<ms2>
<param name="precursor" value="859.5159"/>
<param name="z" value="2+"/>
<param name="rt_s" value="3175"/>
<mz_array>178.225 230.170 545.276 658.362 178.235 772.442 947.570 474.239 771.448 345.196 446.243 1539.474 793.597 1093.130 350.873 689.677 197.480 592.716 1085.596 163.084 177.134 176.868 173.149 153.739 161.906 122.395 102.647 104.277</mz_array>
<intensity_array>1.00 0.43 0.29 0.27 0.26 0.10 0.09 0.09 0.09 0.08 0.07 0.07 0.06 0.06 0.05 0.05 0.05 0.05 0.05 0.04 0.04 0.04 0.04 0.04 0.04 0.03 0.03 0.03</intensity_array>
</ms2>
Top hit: (tmt)-DEALISINSLGK(tmt)
ID confidence: 90%
Modified residues: a TMT 6/10/11-plex tag on the N-terminus and a TMT 6/10/11-plex tag on K12; Molecular formula: C70[13C]8H134N16[15N]2O24; Matched intensity: 41%; Bonds covered: 6 of 11; Protein's organism: Rattus norvegicus; Observed mass: 1717.017 Da
Ion assignments: 230.170 intact tag | 345.196 b1 | 446.243 a2 | 474.239 b2 | 545.276 b3 | 658.362 b4 | 771.448 b5 | 947.570 y7 | 1085.596 b8

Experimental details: Sample origin: Rattus norvegicus. The digest was prepared with trypsin. Instrument: Q Exactive, HCD.